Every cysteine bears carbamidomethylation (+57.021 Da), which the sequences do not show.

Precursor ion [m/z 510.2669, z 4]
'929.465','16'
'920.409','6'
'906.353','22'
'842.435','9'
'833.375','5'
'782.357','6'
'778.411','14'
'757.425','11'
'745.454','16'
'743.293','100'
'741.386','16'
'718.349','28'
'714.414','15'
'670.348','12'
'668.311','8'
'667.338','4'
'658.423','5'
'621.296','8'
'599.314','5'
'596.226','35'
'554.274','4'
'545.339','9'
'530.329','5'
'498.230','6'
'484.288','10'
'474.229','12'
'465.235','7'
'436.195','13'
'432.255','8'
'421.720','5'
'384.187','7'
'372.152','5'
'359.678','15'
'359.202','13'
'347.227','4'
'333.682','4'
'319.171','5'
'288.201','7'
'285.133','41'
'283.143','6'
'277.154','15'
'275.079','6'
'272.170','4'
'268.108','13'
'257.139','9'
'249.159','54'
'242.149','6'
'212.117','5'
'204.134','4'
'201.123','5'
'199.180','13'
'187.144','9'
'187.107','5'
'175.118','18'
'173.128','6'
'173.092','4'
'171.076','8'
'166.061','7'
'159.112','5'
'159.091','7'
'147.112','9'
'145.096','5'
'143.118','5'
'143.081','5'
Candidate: FHPTANNTLLSTAADHTVK (0.99)
Mods: none | Error: +5.2 ppm | Explained intensity: 25% | Bonds covered: 13 of 18 | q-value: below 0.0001 | Source protein: Coronin (PTTT1_LOCUS38419, A0A8J9SC02) | Protein's organism: Phaeodactylum tricornutum | Measured neutral mass: 2037.038 Da | Residues whose order the peaks leave open: F1-H2, P3-T4, T8-L10, T17-V18
What each peak is: {"147.112": "y1+", "257.139": "a2+", "285.133": "b2+", "347.227": "y3+", "384.187": "internal PTAN", "421.720": "y8++", "465.235": "y9++", "484.288": "y4+", "498.230": "internal PTANN", "554.274": "b5+", "599.314": "y5+", "668.311": "b6+", "670.348": "y6+", "741.386": "y7+", "778.411": "y15++", "782.357": "b7+", "842.435": "y8+", "929.465": "y9+"}
Probably co-isolated: LYFCTCR [z=2] - y1+ 175.118, b2+ 277.154, y3+ 436.195, y4+ 596.226, y5+ 743.293, y6+ 906.353

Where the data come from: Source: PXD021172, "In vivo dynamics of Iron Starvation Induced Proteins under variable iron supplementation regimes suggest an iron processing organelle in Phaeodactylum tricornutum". Derived from Phaeodactylum tricornutum. Recorded for this sample: material: cells. Cleaved with trypsin. The mass spectrometer was Q Exactive Plus.